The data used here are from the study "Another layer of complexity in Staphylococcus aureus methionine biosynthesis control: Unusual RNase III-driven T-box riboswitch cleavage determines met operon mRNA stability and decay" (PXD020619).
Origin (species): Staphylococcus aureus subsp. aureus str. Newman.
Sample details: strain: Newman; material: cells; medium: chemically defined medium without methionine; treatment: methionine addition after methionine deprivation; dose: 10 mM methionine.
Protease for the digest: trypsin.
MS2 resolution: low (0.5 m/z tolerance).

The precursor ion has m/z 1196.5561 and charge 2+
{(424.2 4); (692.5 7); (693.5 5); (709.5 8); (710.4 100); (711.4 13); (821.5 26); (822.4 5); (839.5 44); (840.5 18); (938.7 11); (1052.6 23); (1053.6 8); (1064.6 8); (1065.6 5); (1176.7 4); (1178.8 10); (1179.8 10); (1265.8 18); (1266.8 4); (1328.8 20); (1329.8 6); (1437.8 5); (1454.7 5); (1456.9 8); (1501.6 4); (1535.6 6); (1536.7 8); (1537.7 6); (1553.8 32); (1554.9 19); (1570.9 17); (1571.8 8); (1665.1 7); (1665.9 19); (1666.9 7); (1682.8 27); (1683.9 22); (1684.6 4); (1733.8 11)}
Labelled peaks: y7 (710.4); y8 +E (839.5); y9 +V (938.7); y10 +N (1052.6); y12 +EF (1328.8); y13 +Q (1456.9); y14 +N (1570.9); y15 +Y (1733.8); b9 (1064.6); b12 +EFN (1454.7); b13 +V (1553.8); b14 +E (1682.8); y7-H2O (692.5); y8-H2O (821.5); b10-NH3 (1176.7); b12-NH3 (1437.8); b13-H2O (1535.6); b13-NH3 (1536.7); b14-NH3 (1665.9); y7 13C (711.4); y8 13C (840.5); y10 13C (1053.6); b9 13C (1065.6); y12 13C (1329.8); b13-NH3 13C (1537.7); b13 13C (1554.9); y14 13C (1571.8); b14-NH3 13C (1666.9); b14 13C (1683.9)
Best hit: LSDVDEYNQEFNVEPGNSLSK(+8.01) (prob. 90%)
Monoisotopic mass: 2391.0958 Da
Bonds covered: 8 of 20
Source protein: Pur operon repressor (purR, A0A0H3KB19)